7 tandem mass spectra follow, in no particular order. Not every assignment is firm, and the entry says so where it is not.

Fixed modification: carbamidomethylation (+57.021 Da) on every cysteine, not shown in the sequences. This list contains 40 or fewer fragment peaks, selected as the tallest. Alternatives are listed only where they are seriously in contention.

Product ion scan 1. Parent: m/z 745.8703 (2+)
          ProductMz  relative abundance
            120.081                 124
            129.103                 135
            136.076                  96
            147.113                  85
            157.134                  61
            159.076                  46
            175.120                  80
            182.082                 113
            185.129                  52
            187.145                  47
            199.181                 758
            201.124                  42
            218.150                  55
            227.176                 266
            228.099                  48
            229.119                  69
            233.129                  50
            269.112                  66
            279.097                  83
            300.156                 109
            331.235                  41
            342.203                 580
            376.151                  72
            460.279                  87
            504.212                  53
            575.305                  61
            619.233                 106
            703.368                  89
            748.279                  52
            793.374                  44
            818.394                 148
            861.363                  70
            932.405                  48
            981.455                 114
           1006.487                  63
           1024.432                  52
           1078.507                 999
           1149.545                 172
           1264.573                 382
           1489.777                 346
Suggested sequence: IIDAPYDQDELAK (prob. 99%)
PTMs: none | Chemical formula: C66H103N15O24 | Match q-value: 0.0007 | Organism: Sordaria macrospora
Ions assigned:
1078.507  y9
199.181  a2
342.203  b3
1264.573  y11
227.176  b2
1149.545  y10
818.394  y7
129.103  y1-H2O
981.455  y8
300.156  int IDA
619.233  int PYDQD
136.076  imm Y
703.368  y6
460.279  y4
147.113  y1
279.097  int YD
376.151  int PYD
229.119  int ID
575.305  y5
157.134  int LA-CO
218.150  y2
504.212  int PYDQ
748.279  int PYDQDE
185.129  int LA
201.124  y2-NH3
331.235  y3

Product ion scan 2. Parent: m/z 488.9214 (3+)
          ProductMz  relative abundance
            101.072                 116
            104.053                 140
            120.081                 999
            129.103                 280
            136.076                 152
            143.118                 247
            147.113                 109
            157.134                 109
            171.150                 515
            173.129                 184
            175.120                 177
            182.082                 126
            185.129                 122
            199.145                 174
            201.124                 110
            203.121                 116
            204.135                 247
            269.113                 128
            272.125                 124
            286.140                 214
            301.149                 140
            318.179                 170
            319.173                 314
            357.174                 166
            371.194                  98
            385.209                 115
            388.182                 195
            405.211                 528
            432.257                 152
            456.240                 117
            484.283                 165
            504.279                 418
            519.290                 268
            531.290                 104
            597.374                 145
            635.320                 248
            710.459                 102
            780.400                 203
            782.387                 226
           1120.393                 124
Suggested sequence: GLGTDAGLGGFSIGSR (prob. 90%)
PTMs: none | Chemical formula: C62H101N19O22 | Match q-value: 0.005 | Organism: Sordaria macrospora
Ions assigned:
120.081  imm F
319.173  y3
519.290  y5
143.118  a2
780.400  y8
175.120  y1
432.257  y4

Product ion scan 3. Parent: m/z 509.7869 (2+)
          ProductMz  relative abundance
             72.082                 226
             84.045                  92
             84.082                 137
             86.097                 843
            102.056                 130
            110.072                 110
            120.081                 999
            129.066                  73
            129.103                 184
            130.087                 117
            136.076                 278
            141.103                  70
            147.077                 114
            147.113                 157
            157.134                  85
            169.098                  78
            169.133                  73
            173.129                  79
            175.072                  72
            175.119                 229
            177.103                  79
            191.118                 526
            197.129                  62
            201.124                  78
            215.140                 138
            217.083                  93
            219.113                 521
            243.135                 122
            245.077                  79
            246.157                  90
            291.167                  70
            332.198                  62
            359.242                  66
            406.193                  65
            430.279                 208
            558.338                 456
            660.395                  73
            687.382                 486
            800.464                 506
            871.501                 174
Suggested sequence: FALEQALAR (prob. 99%)
PTMs: none | Chemical formula: C46H75N13O13 | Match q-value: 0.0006 | Organism: Sordaria macrospora
Ions assigned:
120.081  imm F
86.097  imm L/I
191.118  a2
219.113  b2
800.464  y7
687.382  y6
558.338  y5
175.119  y1
430.279  y4
871.501  y8
215.140  int LE-CO
102.056  imm E
243.135  int LE
84.045  imm E-H2O
246.157  y2
359.242  y3
332.198  b3

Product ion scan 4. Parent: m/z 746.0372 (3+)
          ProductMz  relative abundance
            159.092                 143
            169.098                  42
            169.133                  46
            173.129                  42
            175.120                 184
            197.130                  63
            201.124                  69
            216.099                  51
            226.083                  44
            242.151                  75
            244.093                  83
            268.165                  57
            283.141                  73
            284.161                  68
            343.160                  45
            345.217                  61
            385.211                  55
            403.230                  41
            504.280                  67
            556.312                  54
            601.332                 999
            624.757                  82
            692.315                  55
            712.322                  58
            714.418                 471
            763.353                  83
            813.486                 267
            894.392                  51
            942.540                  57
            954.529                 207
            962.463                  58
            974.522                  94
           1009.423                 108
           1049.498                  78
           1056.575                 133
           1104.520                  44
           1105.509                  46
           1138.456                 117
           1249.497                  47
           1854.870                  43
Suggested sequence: LSTTTSSSAQSENEVLPTIDR (prob. 90%)
PTMs: none | Chemical formula: C91H154N26O39 | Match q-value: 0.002 | Organism: Sordaria macrospora
Ions assigned:
601.332  y5
714.418  y6
813.486  y7
175.120  y1
1056.575  y9
244.093  int EN
201.124  b2
284.161  b3-H2O
504.280  y4
385.211  b4-H2O
216.099  int QS
343.160  int NEV
226.083  int EN-H2O
173.129  a2
403.230  y3

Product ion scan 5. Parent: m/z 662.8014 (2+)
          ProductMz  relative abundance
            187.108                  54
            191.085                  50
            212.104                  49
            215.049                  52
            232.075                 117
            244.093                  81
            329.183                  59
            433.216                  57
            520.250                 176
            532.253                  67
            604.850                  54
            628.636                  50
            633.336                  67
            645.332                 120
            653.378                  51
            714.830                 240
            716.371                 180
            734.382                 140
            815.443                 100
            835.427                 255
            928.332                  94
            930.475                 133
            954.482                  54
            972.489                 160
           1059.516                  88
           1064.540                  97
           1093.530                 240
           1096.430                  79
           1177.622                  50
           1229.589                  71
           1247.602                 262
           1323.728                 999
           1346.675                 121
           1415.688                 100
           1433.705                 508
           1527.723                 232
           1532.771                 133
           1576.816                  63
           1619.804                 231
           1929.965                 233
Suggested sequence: ACYDVALNNER (prob. 99%)
PTMs: only the fixed ones | Chemical formula: C54H85N17O20S | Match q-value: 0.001 | Organism: Sordaria macrospora
Ions assigned:
1093.530  y9
716.371  y6
930.475  y8
645.332  y5
232.075  b2
815.443  y7
532.253  y4

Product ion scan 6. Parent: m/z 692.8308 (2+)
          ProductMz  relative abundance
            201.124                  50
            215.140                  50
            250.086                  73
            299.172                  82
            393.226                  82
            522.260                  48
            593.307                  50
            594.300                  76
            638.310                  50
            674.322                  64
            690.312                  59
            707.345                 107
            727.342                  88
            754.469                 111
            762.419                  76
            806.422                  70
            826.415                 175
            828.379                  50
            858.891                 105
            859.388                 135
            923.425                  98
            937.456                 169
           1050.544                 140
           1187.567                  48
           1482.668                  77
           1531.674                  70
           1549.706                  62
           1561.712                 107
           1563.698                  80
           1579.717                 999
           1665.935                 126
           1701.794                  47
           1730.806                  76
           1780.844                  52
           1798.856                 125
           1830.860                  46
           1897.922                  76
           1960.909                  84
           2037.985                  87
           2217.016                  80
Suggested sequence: DTDQVVEYLM(ox)R (prob. 60%)
Ions assigned:
826.415  y6
727.342  y5
762.419  y6-CH4SO

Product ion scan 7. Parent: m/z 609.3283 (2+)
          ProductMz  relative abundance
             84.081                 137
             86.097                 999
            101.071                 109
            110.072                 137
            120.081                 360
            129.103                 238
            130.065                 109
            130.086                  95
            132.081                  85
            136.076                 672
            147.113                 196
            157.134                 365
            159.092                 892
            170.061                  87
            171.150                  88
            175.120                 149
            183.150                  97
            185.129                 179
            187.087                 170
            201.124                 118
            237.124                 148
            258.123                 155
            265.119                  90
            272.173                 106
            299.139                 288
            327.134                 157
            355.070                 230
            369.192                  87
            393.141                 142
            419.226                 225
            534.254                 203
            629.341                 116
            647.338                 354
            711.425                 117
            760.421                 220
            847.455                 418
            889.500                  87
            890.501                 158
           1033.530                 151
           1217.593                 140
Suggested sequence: ALWSILDSNAK (prob. 99%)
PTMs: none | Chemical formula: C55H88N14O17 | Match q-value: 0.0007 | Organism: Sordaria macrospora
Ions assigned:
86.097  imm L/I
159.092  imm W
847.455  y8
157.134  a2
647.338  y6
129.103  y1-H2O
419.226  y4
760.421  y7
534.254  y5
147.113  y1
185.129  b2
1033.530  y9
84.081  imm K-NH3
201.124  y2-NH3
130.086  y1-NH3

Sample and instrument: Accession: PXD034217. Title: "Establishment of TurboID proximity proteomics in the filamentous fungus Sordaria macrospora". Sample from Sordaria macrospora. The study establishes TurboID-based proximity labeling (BioID) in the filamentous fungus Sordaria macrospora, using the STRIPAK complex interactor SCI1 as bait. Four biological replicates of a deletion strain complemented with SCI1-TurboID and four of a control strain expressing free TurboID were biotin-boosted, and biotinylated proteins were affinity-enriched and quantified label-free. Protease: trypsin. The instrument in this experiment was Q Exactive HF. Peaks come from MaxQuant's processed lists, in which most multiply charged fragments are given as 1+.